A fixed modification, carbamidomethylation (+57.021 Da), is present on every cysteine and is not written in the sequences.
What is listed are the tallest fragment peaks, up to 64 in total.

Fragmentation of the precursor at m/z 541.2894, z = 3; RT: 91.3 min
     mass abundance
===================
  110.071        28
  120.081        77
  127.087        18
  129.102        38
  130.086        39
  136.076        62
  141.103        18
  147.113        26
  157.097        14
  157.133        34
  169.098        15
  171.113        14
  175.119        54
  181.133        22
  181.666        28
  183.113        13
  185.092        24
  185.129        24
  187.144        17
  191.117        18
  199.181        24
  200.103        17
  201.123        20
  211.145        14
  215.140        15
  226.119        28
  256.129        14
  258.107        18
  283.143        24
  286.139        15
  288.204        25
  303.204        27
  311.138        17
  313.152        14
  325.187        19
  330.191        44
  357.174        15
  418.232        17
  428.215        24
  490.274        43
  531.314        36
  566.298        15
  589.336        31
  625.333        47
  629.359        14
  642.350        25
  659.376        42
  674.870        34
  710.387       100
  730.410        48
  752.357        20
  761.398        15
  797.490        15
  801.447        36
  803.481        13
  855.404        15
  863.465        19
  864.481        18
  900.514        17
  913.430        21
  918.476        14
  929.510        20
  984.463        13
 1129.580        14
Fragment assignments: 175.119 -> y1 +R | 288.204 -> y2 +L | 659.376 -> y5 +LEE | 330.191 -> y5^2 | 625.333 -> y10^2 | 674.870 -> y11^2 +V | 710.387 -> y12^2 +A | 642.350 -> y5-NH3 | 185.092 -> b2-H2O | 256.129 -> b3-H2O | 136.076 -> imm(Y)
Best hit: TTAVGDRYVLEELR
Est. probability: 90%
Molecular formula: C70H116N20O24
Theoretical neutral mass: 1620.8471 Da
Precursor error: -0.5 ppm
Explained intensity: 28%
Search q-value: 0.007
Protein: Phosphoglucosamine mutase (glmM, P9WN41)
Protein positions: 306-319
Neutral mass: 1620.846 Da
Order not shown by the fragments: G5-V9, L10-E12
Apparently also in the isolation window: LAYFAEGAAAQLDGVK (3+, m/z 541.95): 147.113 -> y1 | 185.129 -> b2 | 303.204 -> y3 | 418.232 -> y4 | 531.314 -> y5 | 566.298 -> b5 | 730.410 -> y7 | 801.447 -> y8 | 929.510 -> y10

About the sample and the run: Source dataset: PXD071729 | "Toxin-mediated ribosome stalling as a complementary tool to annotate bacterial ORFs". Organism: Mycobacterium tuberculosis H37Rv. The proteins had been digested by trypsin. Acquisition was done on Orbitrap Eclipse.